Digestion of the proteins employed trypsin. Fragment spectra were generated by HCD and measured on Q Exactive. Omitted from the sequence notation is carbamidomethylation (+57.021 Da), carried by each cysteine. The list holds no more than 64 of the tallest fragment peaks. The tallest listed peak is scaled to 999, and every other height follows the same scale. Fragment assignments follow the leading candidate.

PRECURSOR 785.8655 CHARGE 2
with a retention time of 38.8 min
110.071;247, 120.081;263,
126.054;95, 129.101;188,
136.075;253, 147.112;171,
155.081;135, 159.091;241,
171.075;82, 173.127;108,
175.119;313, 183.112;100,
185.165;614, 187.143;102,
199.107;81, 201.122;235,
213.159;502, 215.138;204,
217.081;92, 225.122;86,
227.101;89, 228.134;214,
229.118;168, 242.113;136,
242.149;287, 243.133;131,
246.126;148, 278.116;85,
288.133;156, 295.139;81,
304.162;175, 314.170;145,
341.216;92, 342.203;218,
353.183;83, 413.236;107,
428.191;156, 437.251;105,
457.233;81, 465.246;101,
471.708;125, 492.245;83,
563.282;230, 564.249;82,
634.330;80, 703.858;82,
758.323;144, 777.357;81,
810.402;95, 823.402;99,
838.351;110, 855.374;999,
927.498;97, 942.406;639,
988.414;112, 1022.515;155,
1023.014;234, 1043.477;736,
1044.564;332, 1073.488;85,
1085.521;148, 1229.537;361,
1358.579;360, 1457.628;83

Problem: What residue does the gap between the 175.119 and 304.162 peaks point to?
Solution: Taking the difference yields 129.043, in agreement with glutamate (E), residue mass 129.043.

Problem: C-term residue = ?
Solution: Arginine [R].

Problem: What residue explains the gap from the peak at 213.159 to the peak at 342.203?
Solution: A residue mass of 129.043, that of glutamate (E), matches the observed gap of 129.044.

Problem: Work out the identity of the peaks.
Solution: 175.12: y1; 304.16: y2; 564.25: y4; 758.32: y6; 855.37: y7; 428.19: y7^2; 942.41: y8; 471.71: y8^2; 1229.54: y10; 1358.58: y11; 213.16: b2; 342.20: b3; 838.35: y7-17; 185.17: a2; 777.36: precursor-17^2; 155.08: int PG; 201.12: int VE-28; 229.12: int VE; 242.11: int SPG; 288.13: int WT; 110.07: Imm-H; 159.09: Imm-W

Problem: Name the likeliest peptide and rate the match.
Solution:
1. LVEWTSPGHMEER 90%

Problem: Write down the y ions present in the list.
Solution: y1, y2, y4, y6, y7, y8, y10 and y11.